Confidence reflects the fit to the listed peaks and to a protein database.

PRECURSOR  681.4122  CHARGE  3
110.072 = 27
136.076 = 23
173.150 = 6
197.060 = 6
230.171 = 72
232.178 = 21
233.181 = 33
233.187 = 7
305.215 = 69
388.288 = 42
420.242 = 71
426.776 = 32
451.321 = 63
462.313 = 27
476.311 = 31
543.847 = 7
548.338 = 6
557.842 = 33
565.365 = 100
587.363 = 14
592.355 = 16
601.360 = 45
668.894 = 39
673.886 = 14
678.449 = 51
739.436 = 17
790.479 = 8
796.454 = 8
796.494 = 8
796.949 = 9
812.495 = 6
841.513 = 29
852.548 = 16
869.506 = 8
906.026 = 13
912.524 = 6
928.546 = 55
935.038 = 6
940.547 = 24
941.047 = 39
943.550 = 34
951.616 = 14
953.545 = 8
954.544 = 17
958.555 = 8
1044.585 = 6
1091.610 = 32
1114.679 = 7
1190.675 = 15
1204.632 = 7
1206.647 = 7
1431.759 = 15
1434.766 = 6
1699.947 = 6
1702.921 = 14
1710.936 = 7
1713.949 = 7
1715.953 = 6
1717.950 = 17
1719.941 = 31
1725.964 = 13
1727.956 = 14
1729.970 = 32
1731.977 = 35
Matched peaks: 451.321 y1 +K[TMTpro] | 565.365 y2 +N | 678.449 y3 +L | 841.513 y4 +Y | 928.546 y5 +S | 1091.610 y6 +Y | 1190.675 y7 +V | 420.242 b1 +[TMTpro]-D | 852.548 b2 +K[TMTpro] | 426.776 b2²⁺ | 951.616 b3 +V | 476.311 b3²⁺ | 1114.679 b4 +Y | 557.842 b4²⁺ | 601.360 b5²⁺ +S | 739.436 b7²⁺ +YL | 796.454 b8²⁺ +N | 548.338 y2-NH3 | 592.355 b5-H2O²⁺ | 673.886 b6-H2O²⁺ | 136.076 immonium Y | 305.215 tag ion | 796.949 b8²⁺ iso1
Shortlist:
  [TMTpro]-DK[TMTpro]VYSYLNK[TMTpro]	0.99
Modified residues: a TMTpro tag on the N-terminus, a TMTpro tag on K2 and a TMTpro tag on K9
Molecular formula: C76[13C]21H155N15[15N]6O25
Calculated monoisotopic mass: 2041.2030 Da
Bonds covered: 8 of 8
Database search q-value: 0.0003
From protein: NPC intracellular cholesterol transporter 2 (Npc2, Q9Z0J0)

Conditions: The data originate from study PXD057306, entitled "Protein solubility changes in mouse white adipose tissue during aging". Species sampled: Mus musculus. Conditions of this sample: run type: fraction series; material: white adipose tissue; fraction: basic pH reverse phase fraction 40. Digest: trypsin. Spectra were acquired by HCD fragmentation; the instrument was Q Exactive HF.